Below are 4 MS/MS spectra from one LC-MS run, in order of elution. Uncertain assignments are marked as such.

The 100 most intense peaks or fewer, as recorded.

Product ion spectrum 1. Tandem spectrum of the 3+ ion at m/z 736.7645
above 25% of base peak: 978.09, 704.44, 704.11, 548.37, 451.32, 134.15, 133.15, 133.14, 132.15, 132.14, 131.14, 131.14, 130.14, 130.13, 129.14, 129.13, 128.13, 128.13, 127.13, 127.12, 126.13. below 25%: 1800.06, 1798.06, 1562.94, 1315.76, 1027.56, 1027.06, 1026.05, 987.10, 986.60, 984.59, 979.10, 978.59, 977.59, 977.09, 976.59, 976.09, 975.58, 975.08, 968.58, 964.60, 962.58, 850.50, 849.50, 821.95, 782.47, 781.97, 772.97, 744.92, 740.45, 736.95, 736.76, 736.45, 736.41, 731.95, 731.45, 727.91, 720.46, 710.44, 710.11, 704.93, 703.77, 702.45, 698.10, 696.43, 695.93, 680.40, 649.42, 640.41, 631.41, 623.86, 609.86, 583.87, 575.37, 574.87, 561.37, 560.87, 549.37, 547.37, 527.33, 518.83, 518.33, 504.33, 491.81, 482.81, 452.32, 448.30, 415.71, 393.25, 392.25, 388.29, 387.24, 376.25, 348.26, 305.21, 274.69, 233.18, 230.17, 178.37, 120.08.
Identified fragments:
m/z 451.32: y1
m/z 548.37: y2
m/z 274.69: y2++
m/z 649.42: y3
m/z 720.46: y4
m/z 849.50: y5
m/z 962.58: y6
m/z 376.25: b1
m/z 448.30: b3++
m/z 623.86: b6++
m/z 680.40: b7++
m/z 744.92: b8++
m/z 631.41: y3-H2O
m/z 702.45: y4-H2O
m/z 964.60: b4-H3PO4
m/z 482.81: b4-H3PO4++
m/z 518.33: b5-H3PO4++
m/z 574.87: b6-H3PO4++
m/z 695.93: b8-H3PO4++
m/z 731.45: b9-H3PO4++
m/z 1562.94: b10-H3PO4
m/z 781.97: b10-H3PO4++
m/z 821.95: b10-H2O++
m/z 348.26: a1
m/z 704.11: prec-H3PO4+++
m/z 736.76: prec+++
m/z 305.21: cleaved tag
m/z 126.13: reporter
m/z 127.12: reporter
m/z 127.13: reporter
m/z 128.13: reporter
m/z 128.13: reporter
m/z 129.13: reporter
m/z 129.14: reporter
m/z 130.13: reporter
m/z 130.14: reporter
m/z 131.14: reporter
m/z 131.14: reporter
m/z 132.14: reporter
m/z 132.15: reporter
m/z 133.14: reporter
m/z 133.15: reporter
m/z 134.15: reporter
m/z 452.32: y1 isotope
m/z 518.83: b5-H3PO4++ isotope
m/z 549.37: y2 isotope
m/z 575.37: b6-H3PO4++ isotope
m/z 696.43: b8-H3PO4++ isotope
m/z 704.44: prec-H3PO4+++ isotope
m/z 731.95: b9-H3PO4++ isotope
m/z 782.47: b10-H3PO4++ isotope
m/z 850.50: y5 isotope
What it could be:
* (tmtpro)-ASK(tmtpro)S(ph)AILEATPK(tmtpro) (0.95)

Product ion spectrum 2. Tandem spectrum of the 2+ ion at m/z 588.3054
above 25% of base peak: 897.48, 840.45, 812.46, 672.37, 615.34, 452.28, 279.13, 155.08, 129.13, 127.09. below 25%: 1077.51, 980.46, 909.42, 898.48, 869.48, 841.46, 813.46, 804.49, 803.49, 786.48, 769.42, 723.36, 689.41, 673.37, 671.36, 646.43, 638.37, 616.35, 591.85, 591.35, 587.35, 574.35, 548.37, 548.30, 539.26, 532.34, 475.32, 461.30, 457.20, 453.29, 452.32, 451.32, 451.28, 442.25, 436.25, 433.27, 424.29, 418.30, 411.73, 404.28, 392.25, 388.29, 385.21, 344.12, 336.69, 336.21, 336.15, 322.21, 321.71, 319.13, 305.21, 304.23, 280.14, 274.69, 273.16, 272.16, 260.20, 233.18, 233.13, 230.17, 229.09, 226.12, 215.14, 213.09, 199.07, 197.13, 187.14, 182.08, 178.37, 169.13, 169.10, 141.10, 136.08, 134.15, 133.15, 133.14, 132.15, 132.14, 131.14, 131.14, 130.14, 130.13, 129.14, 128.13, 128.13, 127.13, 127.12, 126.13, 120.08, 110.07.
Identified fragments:
m/z 182.08: y1
m/z 279.13: y2
m/z 336.15: y3
m/z 452.28: b1
m/z 615.34: b2
m/z 672.37: b3
m/z 769.42: b4
m/z 840.45: b5
m/z 897.48: b6
m/z 424.29: a1
m/z 812.46: a5
m/z 869.48: a6
m/z 127.09: int(GP-CO)
m/z 141.10: int(PA-CO)
m/z 155.08: int(GP)
m/z 169.10: int(PA)
m/z 226.12: int(GPA)
m/z 120.08: imm(F)
m/z 136.08: imm(Y)
m/z 305.21: cleaved tag
m/z 126.13: reporter
m/z 127.12: reporter
m/z 127.13: reporter
m/z 128.13: reporter
m/z 128.13: reporter
m/z 129.13: reporter
m/z 129.14: reporter
m/z 130.13: reporter
m/z 130.14: reporter
m/z 131.14: reporter
m/z 131.14: reporter
m/z 132.14: reporter
m/z 132.15: reporter
m/z 133.14: reporter
m/z 133.15: reporter
m/z 134.15: reporter
m/z 280.14: y2 isotope
m/z 453.29: b1 isotope
m/z 616.35: b2 isotope
m/z 673.37: b3 isotope
m/z 813.46: a5 isotope
m/z 841.46: b5 isotope
m/z 898.48: b6 isotope
What it could be:
* (tmtpro)-FYGPAGPY (0.99)

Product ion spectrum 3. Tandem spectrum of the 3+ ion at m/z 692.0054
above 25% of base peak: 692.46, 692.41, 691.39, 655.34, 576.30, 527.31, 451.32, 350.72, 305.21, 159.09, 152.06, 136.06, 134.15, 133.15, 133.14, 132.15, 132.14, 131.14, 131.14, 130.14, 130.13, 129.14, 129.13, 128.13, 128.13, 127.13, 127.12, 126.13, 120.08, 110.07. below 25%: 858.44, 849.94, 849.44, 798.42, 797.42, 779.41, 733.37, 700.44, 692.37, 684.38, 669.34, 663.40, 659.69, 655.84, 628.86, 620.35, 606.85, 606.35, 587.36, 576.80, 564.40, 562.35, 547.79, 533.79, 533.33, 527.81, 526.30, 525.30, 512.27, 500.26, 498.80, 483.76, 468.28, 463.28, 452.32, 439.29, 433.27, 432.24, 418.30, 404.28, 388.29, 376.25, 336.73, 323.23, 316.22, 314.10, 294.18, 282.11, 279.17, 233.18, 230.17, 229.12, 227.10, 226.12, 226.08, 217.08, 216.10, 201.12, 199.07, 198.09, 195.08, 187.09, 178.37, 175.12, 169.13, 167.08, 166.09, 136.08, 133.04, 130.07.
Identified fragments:
m/z 166.09: y1
m/z 279.17: y2
m/z 483.76: b6++
m/z 512.27: b7++
m/z 547.79: b8++
m/z 576.30: b9++
m/z 669.34: b10++
m/z 733.37: b11++
m/z 587.36: b3-H3PO4
m/z 294.18: b3-H3PO4++
m/z 700.44: b4-H3PO4
m/z 350.72: b4-H3PO4++
m/z 463.28: b7-H3PO4++
m/z 498.80: b8-H3PO4++
m/z 527.31: b9-H3PO4++
m/z 620.35: b10-H3PO4++
m/z 684.38: b11-H3PO4++
m/z 849.44: b14-H3PO4++
m/z 226.12: int(PAG)
m/z 120.08: imm(F)
m/z 159.09: imm(W)
m/z 305.21: cleaved tag
m/z 126.13: reporter
m/z 127.12: reporter
m/z 127.13: reporter
m/z 128.13: reporter
m/z 128.13: reporter
m/z 129.13: reporter
m/z 129.14: reporter
m/z 130.13: reporter
m/z 130.14: reporter
m/z 131.14: reporter
m/z 131.14: reporter
m/z 132.14: reporter
m/z 132.15: reporter
m/z 133.14: reporter
m/z 133.15: reporter
m/z 134.15: reporter
m/z 527.81: b9-H3PO4++ isotope
m/z 576.80: b9++ isotope
m/z 849.94: b14-H3PO4++ isotope
What it could be:
* (tmtpro)-RGS(ph)LPAGAGWQNTDLF (0.99)

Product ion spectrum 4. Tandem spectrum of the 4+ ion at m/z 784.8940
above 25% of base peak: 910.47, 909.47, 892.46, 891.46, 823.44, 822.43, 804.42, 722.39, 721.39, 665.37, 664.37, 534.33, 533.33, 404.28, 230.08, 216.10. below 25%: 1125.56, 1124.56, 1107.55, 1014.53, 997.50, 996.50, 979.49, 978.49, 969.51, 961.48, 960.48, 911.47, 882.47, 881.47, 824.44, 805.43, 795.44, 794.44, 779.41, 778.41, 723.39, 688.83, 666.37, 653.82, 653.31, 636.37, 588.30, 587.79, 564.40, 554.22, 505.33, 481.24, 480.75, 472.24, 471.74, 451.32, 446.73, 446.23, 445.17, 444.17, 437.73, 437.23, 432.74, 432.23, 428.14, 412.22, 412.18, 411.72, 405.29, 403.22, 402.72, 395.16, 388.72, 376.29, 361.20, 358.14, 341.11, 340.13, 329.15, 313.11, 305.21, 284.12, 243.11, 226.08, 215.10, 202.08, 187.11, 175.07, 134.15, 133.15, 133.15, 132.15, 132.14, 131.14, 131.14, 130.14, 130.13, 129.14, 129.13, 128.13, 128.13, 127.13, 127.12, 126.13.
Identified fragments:
m/z 451.32: y1
m/z 564.40: y2
m/z 587.79: b7++
m/z 653.31: b8++
m/z 688.83: b9++
m/z 305.21: cleaved tag
m/z 126.13: reporter
m/z 127.12: reporter
m/z 127.13: reporter
m/z 128.13: reporter
m/z 128.13: reporter
m/z 129.13: reporter
m/z 129.14: reporter
m/z 130.13: reporter
m/z 130.14: reporter
m/z 131.14: reporter
m/z 131.14: reporter
m/z 132.14: reporter
m/z 132.15: reporter
m/z 133.15: reporter
m/z 133.15: reporter
m/z 134.15: reporter
m/z 588.30: b7++ isotope
m/z 653.82: b8++ isotope
What it could be:
* (tmtpro)-HNLFEDNMALPSESVS(ph)SLTDLK(tmtpro) as its M+1 isotope (0.25)
* (tmtpro)-HNLFEDNMALPS(ph)ESVSSLTDLK(tmtpro) as its M+1 isotope (0.25)
* (tmtpro)-HNLFEDNMALPSES(ph)VSSLTDLK(tmtpro) as its M+1 isotope (0.25)
* (tmtpro)-HNLFEDNMALPSESVSS(ph)LTDLK(tmtpro) as its M+1 isotope (0.15)
The peaks do not settle the modification site.

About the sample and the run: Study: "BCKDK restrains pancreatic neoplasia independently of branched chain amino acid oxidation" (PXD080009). This sample is of Mus musculus origin. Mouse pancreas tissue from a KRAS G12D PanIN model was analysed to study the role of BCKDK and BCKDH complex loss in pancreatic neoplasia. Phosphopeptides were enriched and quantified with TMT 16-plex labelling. Pancreas ground under liquid nitrogen, lysed with SDC, S-trap tryptic digestion, TMTpro 16-plex labelling, Fe-NTA phosphopeptide enrichment, nanoLC Orbitrap Fusion Lumos with FAIMS, DDA hrMS2. Experimental condition: material: pancreas tissue; extract: phosphopeptide enrichment (Fe-NTA). Digestion enzyme: trypsin. Spectra were recorded on Orbitrap Fusion Lumos using HCD fragmentation.